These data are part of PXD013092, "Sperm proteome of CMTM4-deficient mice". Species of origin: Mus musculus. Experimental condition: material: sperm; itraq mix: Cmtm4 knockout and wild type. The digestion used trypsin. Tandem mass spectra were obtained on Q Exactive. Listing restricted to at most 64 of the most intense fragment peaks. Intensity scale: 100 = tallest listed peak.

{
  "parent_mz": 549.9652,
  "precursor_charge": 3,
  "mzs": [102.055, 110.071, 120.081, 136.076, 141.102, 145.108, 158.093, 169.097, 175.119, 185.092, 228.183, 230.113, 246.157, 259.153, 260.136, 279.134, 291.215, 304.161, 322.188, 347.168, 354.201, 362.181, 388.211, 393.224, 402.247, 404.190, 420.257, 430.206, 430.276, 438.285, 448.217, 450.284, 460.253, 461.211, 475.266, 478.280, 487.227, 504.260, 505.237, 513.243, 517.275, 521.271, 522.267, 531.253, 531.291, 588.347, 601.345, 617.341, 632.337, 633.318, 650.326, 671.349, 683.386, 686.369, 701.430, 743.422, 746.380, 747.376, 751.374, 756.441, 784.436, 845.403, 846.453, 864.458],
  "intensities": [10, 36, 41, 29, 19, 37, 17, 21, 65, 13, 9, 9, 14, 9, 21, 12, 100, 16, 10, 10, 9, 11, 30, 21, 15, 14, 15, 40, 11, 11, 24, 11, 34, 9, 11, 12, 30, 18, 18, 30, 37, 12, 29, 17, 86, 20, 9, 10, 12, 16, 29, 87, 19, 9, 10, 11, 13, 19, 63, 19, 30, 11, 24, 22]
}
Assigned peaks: 175.119: y(1), 322.188: y(2), 393.224: y(3), 522.267: y(4), 650.326: y(5), 751.374: y(6), 864.458: y(7), 246.157: b(1), 460.253: b(3), 517.275: b(4), 671.349: b(6), 784.436: b(7), 158.093: y(1)-NH3, 504.260: y(4)-H2O, 505.237: y(4)-NH3, 846.453: y(7)-H2O, 756.441: a(7), 102.055: immonium E, 120.081: immonium F, 145.108: whole tag
Suggested sequence: (+144.10)-TVDGPGLLTQEAFR
Chance of being right: 0.99
Mods: an iTRAQ 4-plex tag on the N-terminus | Chemical formula: C70[13C]3H118N19[15N]O23 | Calculated mass: 1646.8750 Da | Precursor mass error: -0.7 ppm | From protein: Proprotein convertase subtilisin/kexin type 4 (Pcsk4, P29121) | Location: 264-277 | Protein's organism: Mus musculus | Neutral mass: 1646.874 Da